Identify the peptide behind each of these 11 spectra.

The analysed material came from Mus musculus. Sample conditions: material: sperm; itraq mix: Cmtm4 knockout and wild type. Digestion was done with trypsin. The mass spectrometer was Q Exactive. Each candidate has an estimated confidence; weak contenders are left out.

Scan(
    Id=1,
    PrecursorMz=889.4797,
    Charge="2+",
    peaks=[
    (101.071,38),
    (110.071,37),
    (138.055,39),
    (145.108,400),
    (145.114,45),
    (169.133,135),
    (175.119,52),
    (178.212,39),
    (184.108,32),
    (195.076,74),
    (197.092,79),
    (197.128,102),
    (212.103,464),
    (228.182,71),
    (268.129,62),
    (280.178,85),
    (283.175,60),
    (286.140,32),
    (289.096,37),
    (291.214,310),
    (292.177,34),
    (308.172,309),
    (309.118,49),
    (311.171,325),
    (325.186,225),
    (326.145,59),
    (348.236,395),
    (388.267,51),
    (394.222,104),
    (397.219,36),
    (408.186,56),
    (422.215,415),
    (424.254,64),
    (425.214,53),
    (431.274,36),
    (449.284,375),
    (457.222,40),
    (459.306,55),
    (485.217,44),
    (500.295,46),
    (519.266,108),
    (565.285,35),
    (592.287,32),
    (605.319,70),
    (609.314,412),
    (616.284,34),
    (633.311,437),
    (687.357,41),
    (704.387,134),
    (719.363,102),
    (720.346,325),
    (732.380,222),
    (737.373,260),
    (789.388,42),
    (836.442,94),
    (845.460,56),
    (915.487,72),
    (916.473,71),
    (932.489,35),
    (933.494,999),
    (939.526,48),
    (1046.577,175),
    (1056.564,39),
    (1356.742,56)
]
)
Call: [+144.1021]-YNPNVLPVQC[+57.0215]TGK[+144.1021]
Posterior probability: 99%
Bond coverage: 12 of 12; Protein match: Sodium/potassium-transporting ATPase subunit beta-1 (Atp1b1, P14094)
Fragment assignments: 291.214 is y1; 348.236 is y2; 449.284 is y3; 609.314 is y4; 737.373 is y5; 836.442 is y6; 933.494 is y7; 1046.577 is y8; 1356.742 is y11; 308.172 is b1; 422.215 is b2; 519.266 is b3; 633.311 is b4; 732.380 is b5; 845.460 is b6; 431.274 is y3-H2O; 592.287 is y4-NH3; 719.363 is y5-H2O; 720.346 is y5-NH3; 915.487 is y7-H2O; 916.473 is y7-NH3; 616.284 is b4-NH3; 280.178 is a1; 394.222 is a2; 605.319 is a4; 704.387 is a5; 169.133 is int PV-CO; 184.108 is int NP-CO; 197.128 is int PV; 212.103 is int NP; 289.096 is int QC[+57.0215]; 311.171 is int PNV; 325.186 is int PVQ; 326.145 is int NPN; 424.254 is int PNVL; 425.214 is int NPNV; 485.217 is int PVQC[+57.0215]; 101.071 is Imm-Q; 145.108 is tag ion

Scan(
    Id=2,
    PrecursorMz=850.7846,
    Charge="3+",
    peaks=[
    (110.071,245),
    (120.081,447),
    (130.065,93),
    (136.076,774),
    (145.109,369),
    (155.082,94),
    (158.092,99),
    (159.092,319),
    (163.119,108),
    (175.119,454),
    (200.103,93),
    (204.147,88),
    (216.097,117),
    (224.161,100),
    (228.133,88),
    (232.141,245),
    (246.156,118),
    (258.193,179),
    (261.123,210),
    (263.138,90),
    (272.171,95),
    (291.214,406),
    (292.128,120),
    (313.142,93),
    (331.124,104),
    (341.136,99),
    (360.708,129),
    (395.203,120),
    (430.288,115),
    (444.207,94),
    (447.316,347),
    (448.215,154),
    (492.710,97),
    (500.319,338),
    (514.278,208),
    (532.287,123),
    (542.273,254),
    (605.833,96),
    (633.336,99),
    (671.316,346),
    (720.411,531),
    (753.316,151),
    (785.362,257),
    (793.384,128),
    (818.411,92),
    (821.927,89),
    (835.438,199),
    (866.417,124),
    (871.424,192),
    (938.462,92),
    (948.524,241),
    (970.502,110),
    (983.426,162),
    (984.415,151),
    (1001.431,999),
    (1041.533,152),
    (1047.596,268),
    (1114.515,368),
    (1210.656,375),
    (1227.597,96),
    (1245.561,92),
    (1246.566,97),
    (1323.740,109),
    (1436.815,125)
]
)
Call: [+144.1021]-SYFENTDILIYVIDSADRK[+144.1021]
Posterior probability: 99%
Bond coverage: 15 of 18; Protein match: ADP-ribosylation factor-like protein 3 (Arl3, Q9WUL7)
Fragment assignments: 291.214 is y1; 447.316 is y2; 224.161 is y2^2; 720.411 is y5; 360.708 is y5^2; 835.438 is y6; 948.524 is y7; 1047.596 is y8; 1210.656 is y9; 605.833 is y9^2; 1323.740 is y10; 1436.815 is y11; 232.141 is b1; 395.203 is b2; 542.273 is b3; 671.316 is b4; 785.362 is b5; 1001.431 is b7; 1114.515 is b8; 1227.597 is b9; 430.288 is y2-NH3; 818.411 is y6-NH3; 983.426 is b7-H2O; 984.415 is b7-NH3; 204.147 is a1; 514.278 is a3; 216.097 is int NT; 263.138 is int YV; 331.124 is int NTD; 444.207 is int NTDI; 120.081 is Imm-F; 136.076 is Imm-Y; 145.109 is tag ion

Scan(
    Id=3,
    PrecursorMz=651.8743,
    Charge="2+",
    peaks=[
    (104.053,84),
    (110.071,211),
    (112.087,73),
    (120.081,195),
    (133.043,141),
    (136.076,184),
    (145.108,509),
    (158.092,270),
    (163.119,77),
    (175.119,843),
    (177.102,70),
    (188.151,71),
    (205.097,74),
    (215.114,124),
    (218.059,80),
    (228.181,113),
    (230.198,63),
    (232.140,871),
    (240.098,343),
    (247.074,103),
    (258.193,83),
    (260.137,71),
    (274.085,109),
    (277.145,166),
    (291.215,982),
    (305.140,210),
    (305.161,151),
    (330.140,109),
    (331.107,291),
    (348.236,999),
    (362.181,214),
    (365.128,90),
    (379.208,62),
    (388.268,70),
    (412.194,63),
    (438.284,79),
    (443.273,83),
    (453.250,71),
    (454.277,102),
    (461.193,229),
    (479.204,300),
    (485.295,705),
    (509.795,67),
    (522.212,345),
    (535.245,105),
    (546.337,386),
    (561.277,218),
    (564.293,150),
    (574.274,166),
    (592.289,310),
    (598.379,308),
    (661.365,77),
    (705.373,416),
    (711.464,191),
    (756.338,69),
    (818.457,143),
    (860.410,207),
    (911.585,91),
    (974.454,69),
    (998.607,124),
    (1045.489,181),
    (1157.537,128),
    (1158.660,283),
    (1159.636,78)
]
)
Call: [+144.1021]-C[+57.0215]SSILLHGK[+144.1021]
Posterior probability: 99%
Bond coverage: 8 of 8; Protein match: Sodium/potassium-transporting ATPase subunit alpha-1 (Atp1a1, Q8VDN2)
Fragment assignments: 291.215 is y1; 348.236 is y2; 485.295 is y3; 598.379 is y4; 711.464 is y5; 911.585 is y7; 998.607 is y8; 305.140 is b1; 479.204 is b3; 592.289 is b4; 705.373 is b5; 818.457 is b6; 461.193 is b3-H2O; 574.274 is b4-H2O; 277.145 is a1; 564.293 is a4; 110.071 is Imm-H; 133.043 is Imm-C(cam); 145.108 is tag ion

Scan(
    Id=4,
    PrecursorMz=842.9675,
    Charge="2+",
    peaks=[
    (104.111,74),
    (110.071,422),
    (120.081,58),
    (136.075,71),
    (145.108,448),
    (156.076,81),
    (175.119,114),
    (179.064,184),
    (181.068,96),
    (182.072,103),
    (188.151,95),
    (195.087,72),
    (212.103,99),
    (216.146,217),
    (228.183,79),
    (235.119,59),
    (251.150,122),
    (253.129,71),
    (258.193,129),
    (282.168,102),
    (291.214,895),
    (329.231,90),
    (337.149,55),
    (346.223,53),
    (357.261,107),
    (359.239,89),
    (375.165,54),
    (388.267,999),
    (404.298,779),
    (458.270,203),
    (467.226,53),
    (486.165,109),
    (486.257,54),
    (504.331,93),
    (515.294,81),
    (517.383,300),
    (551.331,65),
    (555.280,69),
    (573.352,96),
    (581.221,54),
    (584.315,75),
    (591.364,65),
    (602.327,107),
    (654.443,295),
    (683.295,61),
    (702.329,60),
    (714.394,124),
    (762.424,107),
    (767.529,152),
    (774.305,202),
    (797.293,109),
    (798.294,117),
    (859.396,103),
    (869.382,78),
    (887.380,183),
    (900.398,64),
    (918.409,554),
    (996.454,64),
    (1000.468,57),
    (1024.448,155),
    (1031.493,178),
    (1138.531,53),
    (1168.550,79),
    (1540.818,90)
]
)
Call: [+144.1021]-HGFSETDIHILK[+144.1021]
Posterior probability: 99%
Bond coverage: 8 of 11; Protein match: Epididymal-specific lipocalin-5 (Lcn5, A2AJB7)
Fragment assignments: 291.214 is y1; 404.298 is y2; 517.383 is y3; 654.443 is y4; 767.529 is y5; 282.168 is b1; 486.257 is b3; 702.329 is b5; 918.409 is b7; 1031.493 is b8; 1168.550 is b9; 555.280 is b4-H2O; 900.398 is b7-H2O; 458.270 is a3; 251.150 is int IH; 467.226 is int TDIH; 110.071 is Imm-H; 120.081 is Imm-F; 145.108 is tag ion

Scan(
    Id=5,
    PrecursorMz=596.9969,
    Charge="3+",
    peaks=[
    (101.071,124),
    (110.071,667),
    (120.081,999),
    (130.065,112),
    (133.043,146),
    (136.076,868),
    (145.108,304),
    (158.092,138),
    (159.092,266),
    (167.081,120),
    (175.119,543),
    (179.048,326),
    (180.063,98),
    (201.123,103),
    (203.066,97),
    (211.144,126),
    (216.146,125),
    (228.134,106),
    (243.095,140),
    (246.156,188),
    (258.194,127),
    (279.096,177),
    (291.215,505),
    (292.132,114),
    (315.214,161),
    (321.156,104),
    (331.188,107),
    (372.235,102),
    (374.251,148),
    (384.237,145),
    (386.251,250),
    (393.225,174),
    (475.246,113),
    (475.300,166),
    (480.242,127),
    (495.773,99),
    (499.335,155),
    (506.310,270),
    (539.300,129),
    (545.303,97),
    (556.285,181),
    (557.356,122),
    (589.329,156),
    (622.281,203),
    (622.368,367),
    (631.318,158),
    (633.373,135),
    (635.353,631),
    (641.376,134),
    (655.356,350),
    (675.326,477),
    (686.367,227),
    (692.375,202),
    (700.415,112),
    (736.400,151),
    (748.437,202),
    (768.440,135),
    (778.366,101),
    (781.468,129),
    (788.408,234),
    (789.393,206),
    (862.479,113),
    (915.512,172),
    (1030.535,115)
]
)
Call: [+144.1021]-TFIEINQIFTM[+15.9949]K[+144.1021]
Posterior probability: 99%
Bond coverage: 9 of 11; Protein match: Solute carrier family 2, facilitated glucose transporter member 5 (Slc2a5, Q9WV38)
Fragment assignments: 291.215 is y1; 539.300 is y3; 686.367 is y4; 246.156 is b1; 393.225 is b2; 506.310 is b3; 635.353 is b4; 748.437 is b5; 862.479 is b6; 374.251 is y2-CH4SO; 475.300 is y3-CH4SO; 622.368 is y4-CH4SO; 101.071 is Imm-Q; 120.081 is Imm-F; 145.108 is tag ion

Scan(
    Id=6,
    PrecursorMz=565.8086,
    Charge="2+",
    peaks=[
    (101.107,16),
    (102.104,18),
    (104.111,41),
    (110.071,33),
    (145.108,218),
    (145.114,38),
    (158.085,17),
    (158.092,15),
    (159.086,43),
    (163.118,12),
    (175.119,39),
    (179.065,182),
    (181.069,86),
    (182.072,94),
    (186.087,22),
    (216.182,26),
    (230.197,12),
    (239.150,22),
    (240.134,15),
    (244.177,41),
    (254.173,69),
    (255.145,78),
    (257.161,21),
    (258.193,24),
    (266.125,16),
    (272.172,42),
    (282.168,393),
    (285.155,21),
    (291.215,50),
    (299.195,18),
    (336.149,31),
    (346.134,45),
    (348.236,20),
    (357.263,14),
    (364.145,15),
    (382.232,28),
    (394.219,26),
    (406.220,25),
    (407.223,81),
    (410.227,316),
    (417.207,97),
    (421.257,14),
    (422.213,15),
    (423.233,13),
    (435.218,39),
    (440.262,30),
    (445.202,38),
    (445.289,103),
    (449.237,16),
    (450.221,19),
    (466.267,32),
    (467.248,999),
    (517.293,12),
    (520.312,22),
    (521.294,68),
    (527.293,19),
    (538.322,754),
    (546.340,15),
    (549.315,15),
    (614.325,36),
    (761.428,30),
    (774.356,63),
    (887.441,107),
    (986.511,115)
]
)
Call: [+144.1021]-VLC[+57.0215]SSPAPR
Posterior probability: 90%
Bond coverage: 7 of 8; Protein match: Palmitoyltransferase ZDHHC5 (Zdhhc5, Q8VDZ4)
Fragment assignments: 175.119 is y1; 272.172 is y2; 440.262 is y4; 527.293 is y5; 614.325 is y6; 774.356 is y7; 887.441 is y8; 244.177 is b1; 357.263 is b2; 517.293 is b3; 158.092 is y1-NH3; 255.145 is y2-NH3; 423.233 is y4-NH3; 435.218 is y8-H2O^2; 216.182 is a1; 145.108 is tag ion

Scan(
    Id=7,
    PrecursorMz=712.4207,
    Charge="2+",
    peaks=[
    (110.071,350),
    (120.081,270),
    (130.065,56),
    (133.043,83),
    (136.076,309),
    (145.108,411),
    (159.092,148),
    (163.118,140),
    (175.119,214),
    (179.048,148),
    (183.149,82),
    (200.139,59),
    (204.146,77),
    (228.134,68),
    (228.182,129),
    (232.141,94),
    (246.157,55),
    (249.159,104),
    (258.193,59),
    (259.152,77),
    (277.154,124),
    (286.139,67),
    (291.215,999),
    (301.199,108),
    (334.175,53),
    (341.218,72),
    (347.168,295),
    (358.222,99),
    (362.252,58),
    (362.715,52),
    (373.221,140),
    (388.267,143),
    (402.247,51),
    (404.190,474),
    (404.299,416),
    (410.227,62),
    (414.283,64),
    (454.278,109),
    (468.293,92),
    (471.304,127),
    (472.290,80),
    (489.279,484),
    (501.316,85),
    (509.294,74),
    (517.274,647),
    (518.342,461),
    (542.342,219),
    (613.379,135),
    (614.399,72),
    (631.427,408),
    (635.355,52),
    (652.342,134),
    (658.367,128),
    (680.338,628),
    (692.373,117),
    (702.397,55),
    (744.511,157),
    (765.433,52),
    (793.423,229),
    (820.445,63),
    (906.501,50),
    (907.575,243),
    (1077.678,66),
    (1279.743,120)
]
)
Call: [+144.1021]-SDGIYIINLK[+144.1021]
Posterior probability: 99%
Bond coverage: 9 of 9; Protein match: Small ribosomal subunit protein uS2 (Rpsa, P14206)
Fragment assignments: 291.215 is y1; 404.299 is y2; 518.342 is y3; 631.427 is y4; 744.511 is y5; 907.575 is y6; 1077.678 is y8; 232.141 is b1; 347.168 is b2; 404.190 is b3; 517.274 is b4; 680.338 is b5; 793.423 is b6; 906.501 is b7; 501.316 is y3-NH3; 614.399 is y4-NH3; 204.146 is a1; 489.279 is a4; 652.342 is a5; 200.139 is int IN-CO; 228.134 is int IN; 249.159 is int IY-CO; 277.154 is int IY; 286.139 is int DGI; 334.175 is int GIY; 341.218 is int IIN; 136.076 is Imm-Y; 145.108 is tag ion

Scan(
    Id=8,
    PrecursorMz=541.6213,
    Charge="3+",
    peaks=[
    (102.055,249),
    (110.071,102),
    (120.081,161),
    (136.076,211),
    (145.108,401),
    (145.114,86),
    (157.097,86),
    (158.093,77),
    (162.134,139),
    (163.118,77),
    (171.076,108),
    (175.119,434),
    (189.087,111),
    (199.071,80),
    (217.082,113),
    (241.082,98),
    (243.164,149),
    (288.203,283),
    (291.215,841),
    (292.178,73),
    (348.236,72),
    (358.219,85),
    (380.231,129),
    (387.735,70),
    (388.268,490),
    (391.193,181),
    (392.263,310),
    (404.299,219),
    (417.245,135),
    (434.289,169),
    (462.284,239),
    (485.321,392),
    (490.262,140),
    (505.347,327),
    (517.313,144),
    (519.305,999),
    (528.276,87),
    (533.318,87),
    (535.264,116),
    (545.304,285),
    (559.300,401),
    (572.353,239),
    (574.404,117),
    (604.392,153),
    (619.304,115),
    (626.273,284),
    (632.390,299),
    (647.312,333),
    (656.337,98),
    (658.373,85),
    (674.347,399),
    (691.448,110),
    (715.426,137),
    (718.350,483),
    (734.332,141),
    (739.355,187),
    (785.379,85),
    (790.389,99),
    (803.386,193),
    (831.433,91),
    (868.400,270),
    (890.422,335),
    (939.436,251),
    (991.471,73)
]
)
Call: [+144.1021]-FGLGLTSEEQEIR
Posterior probability: 99%
Bond coverage: 11 of 12; Protein match: Probable cation-transporting ATPase 13A4 (Atp13a4, Q5XF90)
Fragment assignments: 175.119 is y1; 288.203 is y2; 417.245 is y3; 545.304 is y4; 674.347 is y5; 803.386 is y6; 890.422 is y7; 991.471 is y8; 292.178 is b1; 462.284 is b3; 519.305 is b4; 632.390 is b5; 158.093 is y1-NH3; 528.276 is y4-NH3; 656.337 is y5-H2O; 785.379 is y6-H2O; 715.426 is b6-H2O; 434.289 is a3; 604.392 is a5; 102.055 is Imm-E; 120.081 is Imm-F; 145.108 is tag ion

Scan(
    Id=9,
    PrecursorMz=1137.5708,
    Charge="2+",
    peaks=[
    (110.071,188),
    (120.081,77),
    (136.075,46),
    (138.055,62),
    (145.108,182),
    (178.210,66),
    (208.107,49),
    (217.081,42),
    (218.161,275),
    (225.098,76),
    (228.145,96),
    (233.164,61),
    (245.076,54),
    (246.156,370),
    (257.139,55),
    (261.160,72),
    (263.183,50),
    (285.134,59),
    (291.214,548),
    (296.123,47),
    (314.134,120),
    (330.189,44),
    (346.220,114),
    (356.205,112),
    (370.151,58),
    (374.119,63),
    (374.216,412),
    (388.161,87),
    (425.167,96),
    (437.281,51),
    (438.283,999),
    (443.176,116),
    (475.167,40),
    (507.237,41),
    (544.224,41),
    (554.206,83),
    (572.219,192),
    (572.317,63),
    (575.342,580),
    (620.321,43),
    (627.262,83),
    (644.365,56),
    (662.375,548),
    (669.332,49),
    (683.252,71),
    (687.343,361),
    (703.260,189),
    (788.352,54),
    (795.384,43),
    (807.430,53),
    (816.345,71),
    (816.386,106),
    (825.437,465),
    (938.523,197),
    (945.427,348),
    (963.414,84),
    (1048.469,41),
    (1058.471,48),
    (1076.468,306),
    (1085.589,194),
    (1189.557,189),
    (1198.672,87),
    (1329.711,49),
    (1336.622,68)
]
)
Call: [+144.1021]-TQPTDEEMLFIYSHFK[+144.1021]
Posterior probability: 99%
Bond coverage: 14 of 15; Protein match: Acyl-CoA-binding protein (Dbi, P31786)
Fragment assignments: 291.214 is y1; 438.283 is y2; 575.342 is y3; 662.375 is y4; 825.437 is y5; 938.523 is y6; 1085.589 is y7; 1198.672 is y8; 1329.711 is y9; 246.156 is b1; 374.216 is b2; 572.317 is b4; 687.343 is b5; 816.386 is b6; 945.427 is b7; 1076.468 is b8; 1189.557 is b9; 1336.622 is b10; 644.365 is y4-H2O; 807.430 is y5-H2O; 356.205 is b2-H2O; 669.332 is b5-H2O; 218.161 is a1; 346.220 is a2; 1048.469 is a8; 217.081 is int TD; 225.098 is int SH; 233.164 is int LF-CO; 245.076 is int DE; 257.139 is int HF-CO; 261.160 is int LF; 285.134 is int HF; 296.123 is int PTD-H2O; 314.134 is int PTD; 370.151 is int YSH-H2O; 374.119 is int DEE; 388.161 is int YSH; 443.176 is int PTDE; 475.167 is int TDEE; 572.219 is int PTDEE; 703.260 is int PTDEEM; 110.071 is Imm-H; 120.081 is Imm-F; 136.075 is Imm-Y; 145.108 is tag ion

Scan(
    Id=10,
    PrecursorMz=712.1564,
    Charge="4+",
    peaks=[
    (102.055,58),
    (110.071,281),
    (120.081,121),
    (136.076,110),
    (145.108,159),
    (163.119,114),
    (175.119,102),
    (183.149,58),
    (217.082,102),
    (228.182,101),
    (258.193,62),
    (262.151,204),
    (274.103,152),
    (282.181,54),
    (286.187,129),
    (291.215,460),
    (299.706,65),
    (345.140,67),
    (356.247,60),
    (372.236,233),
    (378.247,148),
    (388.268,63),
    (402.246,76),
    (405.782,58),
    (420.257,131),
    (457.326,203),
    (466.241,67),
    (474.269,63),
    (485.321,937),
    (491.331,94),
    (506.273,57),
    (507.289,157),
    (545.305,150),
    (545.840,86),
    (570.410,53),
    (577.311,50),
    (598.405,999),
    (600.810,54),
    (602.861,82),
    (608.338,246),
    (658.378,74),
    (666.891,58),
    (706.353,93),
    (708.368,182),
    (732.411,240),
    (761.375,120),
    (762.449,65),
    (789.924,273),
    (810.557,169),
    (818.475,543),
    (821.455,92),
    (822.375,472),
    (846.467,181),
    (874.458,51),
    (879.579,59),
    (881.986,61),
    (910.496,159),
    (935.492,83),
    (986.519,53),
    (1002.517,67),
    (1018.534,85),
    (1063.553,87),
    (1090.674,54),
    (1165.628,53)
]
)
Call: [+144.1021]-LNIIIVSEGAIDMQNK[+144.1021]PITSEK[+144.1021]
Posterior probability: 99%
Bond coverage: 18 of 21; Protein match: ATP-dependent 6-phosphofructokinase, platelet type (Pfkp, Q9WUA3)
Fragment assignments: 291.215 is y1; 420.257 is y2; 507.289 is y3; 608.338 is y4; 818.475 is y6; 1090.674 is y7; 545.840 is y7^2; 602.861 is y8^2; 402.246 is y8^3; 666.891 is y9^2; 732.411 is y10^2; 789.924 is y11^2; 846.467 is y12^2; 881.986 is y13^2; 910.496 is y14^2; 1018.534 is y16^2; 258.193 is b1; 372.236 is b2; 485.321 is b3; 598.405 is b4; 810.557 is b6; 658.378 is y9-NH3^2; 879.579 is b7-H2O; 457.326 is a3; 570.410 is a4; 217.082 is int SE; 274.103 is int SEG; 345.140 is int SEGA; 102.055 is Imm-E; 145.108 is tag ion

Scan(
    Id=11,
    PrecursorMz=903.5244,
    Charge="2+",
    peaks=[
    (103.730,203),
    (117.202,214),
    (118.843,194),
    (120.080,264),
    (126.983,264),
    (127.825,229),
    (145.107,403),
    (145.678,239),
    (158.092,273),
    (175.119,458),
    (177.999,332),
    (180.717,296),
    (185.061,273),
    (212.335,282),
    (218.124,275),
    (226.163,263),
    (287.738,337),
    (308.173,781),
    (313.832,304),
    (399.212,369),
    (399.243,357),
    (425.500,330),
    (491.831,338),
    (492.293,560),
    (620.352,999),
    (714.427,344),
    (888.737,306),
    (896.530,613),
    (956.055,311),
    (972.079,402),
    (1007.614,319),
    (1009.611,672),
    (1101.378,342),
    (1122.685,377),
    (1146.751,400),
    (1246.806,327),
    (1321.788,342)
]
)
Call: [+144.1021]-YLAQIIVM[+15.9949]GVQVVGR
Posterior probability: 90%
Bond coverage: 5 of 14; Protein match: Mitochondrial import inner membrane translocase subunit TIM16 (Pam16, Q9CQV1)
Fragment assignments: 175.119 is y1; 714.427 is y7; 308.173 is b1; 492.293 is b3; 620.352 is b4; 158.092 is y1-NH3; 896.530 is y9-CH4SO; 1009.611 is y10-CH4SO; 1321.788 is y13-CH4SO